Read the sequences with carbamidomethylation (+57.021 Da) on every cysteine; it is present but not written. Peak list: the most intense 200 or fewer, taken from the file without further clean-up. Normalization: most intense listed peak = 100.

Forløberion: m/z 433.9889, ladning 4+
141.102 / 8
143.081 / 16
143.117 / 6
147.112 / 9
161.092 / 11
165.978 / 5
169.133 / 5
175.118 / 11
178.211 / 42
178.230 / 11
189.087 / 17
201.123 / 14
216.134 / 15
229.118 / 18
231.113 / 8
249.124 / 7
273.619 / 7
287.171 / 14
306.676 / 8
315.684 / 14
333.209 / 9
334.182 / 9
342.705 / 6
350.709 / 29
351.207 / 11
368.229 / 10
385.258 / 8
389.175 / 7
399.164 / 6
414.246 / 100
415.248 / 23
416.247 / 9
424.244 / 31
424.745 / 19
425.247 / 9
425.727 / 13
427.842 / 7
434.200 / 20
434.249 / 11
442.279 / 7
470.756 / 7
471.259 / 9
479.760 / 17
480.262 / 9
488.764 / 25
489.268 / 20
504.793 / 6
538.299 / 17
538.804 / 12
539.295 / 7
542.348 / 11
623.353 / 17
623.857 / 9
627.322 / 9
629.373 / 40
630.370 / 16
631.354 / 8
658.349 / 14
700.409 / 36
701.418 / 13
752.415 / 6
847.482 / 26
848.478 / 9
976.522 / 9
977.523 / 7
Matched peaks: y1 = 175.12; y4 = 414.25; y5 = 542.35; y6 = 629.37; y7 = 700.41; y7(2+) = 350.71; y8 = 847.48; y8(2+) = 424.24; y9 = 976.52; y9(2+) = 488.76; y10(2+) = 538.30; y12(2+) = 623.35; b2 = 189.09; b6 = 658.35; y6-NH3(2+) = 306.68; y9-H2O(2+) = 479.76; a2 = 161.09; AA internal = 143.08; VE-CO internal = 201.12; SK internal = 216.13; VE internal = 229.12; ASK internal = 287.17; KPAA internal = 368.23; IVEF internal = 489.27; y4 13C = 415.25; y4 13C2 = 416.25; y8(2+) 13C = 424.75; y8(2+) 13C2 = 425.25; y9-H2O(2+) 13C = 480.26; y10(2+) 13C = 538.80; y12(2+) 13C = 623.86; y7 13C = 701.42; y8 13C = 848.48; y9 13C = 977.52
Hits:
1. STGK(gg)GIVEFASKPAAR - confident
PTMs: a diglycine remnant of ubiquitin on K4 | Molecular formula: C75H125N23O24 | Monoisotopic mass: 1731.9268 Da | Precursor mass error: -0.2 ppm | Bonds covered: 10 of 15 | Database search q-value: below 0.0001 | Protein: Splicing factor, proline- and glutamine-rich (SFPQ, P23246) | Location: 410-425 | Taxon: Homo sapiens | Neutral mass: 1731.926 Da

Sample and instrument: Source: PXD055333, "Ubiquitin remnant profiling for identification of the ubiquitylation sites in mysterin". Origin (species): Homo sapiens. Sample conditions: strain: HEK293T; material: cells; genotype: mysterin wild type overexpression; extract: K-ε-GG ubiquitin remnant peptide enrichment. Enzymatic digestion was performed using trypsin. Spectra from Orbitrap Fusion Lumos, fragmentation method HCD.